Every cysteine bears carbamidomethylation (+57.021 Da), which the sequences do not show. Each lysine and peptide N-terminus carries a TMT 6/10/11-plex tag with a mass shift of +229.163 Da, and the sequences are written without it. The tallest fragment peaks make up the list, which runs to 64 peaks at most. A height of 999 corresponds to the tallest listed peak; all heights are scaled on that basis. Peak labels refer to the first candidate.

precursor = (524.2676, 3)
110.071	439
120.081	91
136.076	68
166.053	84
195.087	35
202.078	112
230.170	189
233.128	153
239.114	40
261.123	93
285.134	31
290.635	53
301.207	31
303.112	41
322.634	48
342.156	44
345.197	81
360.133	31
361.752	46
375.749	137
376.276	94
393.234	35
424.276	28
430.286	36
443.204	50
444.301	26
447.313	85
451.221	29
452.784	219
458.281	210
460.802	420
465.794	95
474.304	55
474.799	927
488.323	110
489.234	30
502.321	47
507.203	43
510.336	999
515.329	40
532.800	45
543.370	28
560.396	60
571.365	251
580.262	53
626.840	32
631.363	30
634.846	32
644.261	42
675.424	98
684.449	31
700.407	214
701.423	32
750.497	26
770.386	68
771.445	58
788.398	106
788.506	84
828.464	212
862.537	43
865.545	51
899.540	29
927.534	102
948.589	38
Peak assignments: immonium H = 110.071; b3 = 571.365; b4 = 700.407; b6 = 828.464; b2 = 458.281; tag ion = 230.170; b7 = 927.534; immonium F = 120.081; y1 = 166.053; b1 = 345.197; b5 = 771.445; y5-CH4SO = 580.262; y5-CH4SO^2 = 290.635; y4-CH4SO = 443.204; y5^2 = 322.634; b8^2 = 532.800; HFG internal = 342.156; y4 = 507.203; y5 = 644.261; y2 = 303.112; y2-CH4SO = 239.114; a2 = 430.286; b10^2 = 634.846; y3 = 360.133; a7 = 899.540; a3 = 543.370
Putative IDs: {"DLLEAGVHFGHM[Oxidation]": "confident, 99%"}
Mods: oxidation on M12
Elemental formula: C67[13C]4H108N17[15N]O20S
Calculated monoisotopic mass: 1569.7813 Da
Explained intensity: 35%
Specificity: one end was not made by the enzyme
Residues whose order the peaks leave open: none

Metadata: The origin of the sample is Chryseobacterium sp. P567. Experimental condition: strain: WX1; material: cells; time: 24 h; medium: doxycycline degradation medium. The sample was digested using trypsin. Run on Orbitrap Exploris 480, fragmented with HCD.